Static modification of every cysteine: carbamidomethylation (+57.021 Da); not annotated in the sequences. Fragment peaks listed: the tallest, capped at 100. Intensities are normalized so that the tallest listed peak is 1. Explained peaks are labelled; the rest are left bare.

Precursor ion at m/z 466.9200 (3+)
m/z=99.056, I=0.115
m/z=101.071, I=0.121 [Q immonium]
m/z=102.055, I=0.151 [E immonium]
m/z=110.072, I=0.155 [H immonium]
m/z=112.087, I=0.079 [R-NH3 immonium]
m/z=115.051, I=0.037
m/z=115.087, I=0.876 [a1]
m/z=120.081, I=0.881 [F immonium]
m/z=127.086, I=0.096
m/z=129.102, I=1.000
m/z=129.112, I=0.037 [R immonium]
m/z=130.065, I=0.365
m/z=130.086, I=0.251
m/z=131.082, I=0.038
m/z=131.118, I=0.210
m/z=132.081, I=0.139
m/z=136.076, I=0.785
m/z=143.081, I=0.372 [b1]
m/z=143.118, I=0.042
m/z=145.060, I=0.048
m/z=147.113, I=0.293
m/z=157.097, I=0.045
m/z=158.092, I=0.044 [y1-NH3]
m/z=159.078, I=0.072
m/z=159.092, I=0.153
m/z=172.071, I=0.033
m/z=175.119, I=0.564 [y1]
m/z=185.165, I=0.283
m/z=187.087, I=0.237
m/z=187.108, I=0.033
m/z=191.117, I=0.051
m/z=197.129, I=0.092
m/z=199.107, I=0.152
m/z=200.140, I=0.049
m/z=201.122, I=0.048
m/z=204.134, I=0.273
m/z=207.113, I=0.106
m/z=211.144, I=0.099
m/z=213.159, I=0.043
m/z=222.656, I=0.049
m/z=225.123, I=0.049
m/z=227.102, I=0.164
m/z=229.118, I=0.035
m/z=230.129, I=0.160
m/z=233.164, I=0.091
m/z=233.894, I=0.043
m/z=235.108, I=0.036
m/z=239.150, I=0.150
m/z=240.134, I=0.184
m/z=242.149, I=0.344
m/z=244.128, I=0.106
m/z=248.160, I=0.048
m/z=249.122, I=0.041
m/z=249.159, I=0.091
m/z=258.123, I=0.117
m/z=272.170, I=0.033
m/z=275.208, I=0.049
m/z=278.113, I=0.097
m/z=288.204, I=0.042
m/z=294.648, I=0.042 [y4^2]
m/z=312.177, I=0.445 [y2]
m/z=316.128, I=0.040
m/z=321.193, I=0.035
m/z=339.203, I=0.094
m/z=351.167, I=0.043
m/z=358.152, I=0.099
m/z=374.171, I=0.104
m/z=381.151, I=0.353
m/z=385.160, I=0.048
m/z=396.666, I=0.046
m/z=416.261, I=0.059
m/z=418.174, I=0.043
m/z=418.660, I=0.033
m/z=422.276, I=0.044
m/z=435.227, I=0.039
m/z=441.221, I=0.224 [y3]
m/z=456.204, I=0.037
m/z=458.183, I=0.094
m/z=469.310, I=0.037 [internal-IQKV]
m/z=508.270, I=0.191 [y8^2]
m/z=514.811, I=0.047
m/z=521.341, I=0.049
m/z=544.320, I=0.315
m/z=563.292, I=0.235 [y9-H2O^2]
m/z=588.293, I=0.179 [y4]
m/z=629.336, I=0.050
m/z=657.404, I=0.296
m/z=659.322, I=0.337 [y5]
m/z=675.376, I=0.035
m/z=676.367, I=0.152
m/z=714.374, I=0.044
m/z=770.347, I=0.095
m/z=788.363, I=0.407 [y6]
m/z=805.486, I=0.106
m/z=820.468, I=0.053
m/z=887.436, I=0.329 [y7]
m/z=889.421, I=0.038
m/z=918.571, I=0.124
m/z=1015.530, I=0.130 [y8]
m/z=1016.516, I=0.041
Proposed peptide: (carb)-VIQKVEAFEHR, firm, 99%
Chemical formula: C62H99N19O18; Precursor error: -2.4 ppm; Intensity explained: 37%; Protein's organism: Homo sapiens; Observed mass: 1397.738 Da; Order not fixed by the main ion series: I2-Q3

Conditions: The sample comes from Homo sapiens. Experimental condition: material: lung tissue; clinical group: lung squamous cell carcinoma tumor; method: label-free LC-MS/MS, Q Exactive, basic reversed-phase fractionation; fraction: bRPLC fraction 01. Digestion of the proteins employed trypsin. For these spectra the fragmentation method was HCD.